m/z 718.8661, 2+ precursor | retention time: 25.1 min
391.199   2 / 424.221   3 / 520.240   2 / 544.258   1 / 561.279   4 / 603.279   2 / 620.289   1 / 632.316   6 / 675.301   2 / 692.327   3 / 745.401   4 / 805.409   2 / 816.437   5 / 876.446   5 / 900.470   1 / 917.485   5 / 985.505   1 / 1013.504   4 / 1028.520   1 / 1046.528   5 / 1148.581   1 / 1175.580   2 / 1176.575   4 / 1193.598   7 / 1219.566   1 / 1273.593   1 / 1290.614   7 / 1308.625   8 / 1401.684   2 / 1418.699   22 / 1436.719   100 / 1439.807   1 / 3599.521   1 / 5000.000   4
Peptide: KDFETALAHYNK - 0.99
Chemical formula: C65H97N17O20
Precursor mass error: +5.6 ppm
Bond coverage: 11 of 11
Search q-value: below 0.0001
Residues the ladder does not order: none
Fragment matches: 1436.72 -> parent; 1308.63 -> y11; 1290.61 -> b11; 1193.60 -> y10; 632.32 -> y5; 876.45 -> b8; 917.49 -> y8; 1046.53 -> y9; 816.44 -> y7; 1176.58 -> b10; 1013.50 -> b9; 561.28 -> y4; 745.40 -> y6; 424.22 -> y3; 692.33 -> b6; 520.24 -> b4; 805.41 -> b7; 391.20 -> b3; 603.28 -> b5-H2O; 1175.58 -> y10-H2O; 675.30 -> b6-NH3; 1028.52 -> y9-H2O; 1148.58 -> a10; 985.51 -> a9; 1273.59 -> b11-NH3

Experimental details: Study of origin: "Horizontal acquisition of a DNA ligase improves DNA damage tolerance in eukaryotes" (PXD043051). Source organism: Adineta vaga. Recorded for this sample: material: whole animal soluble protein extract. Digestion of the proteins employed trypsin. Mass spectrometer: timsTOF Pro.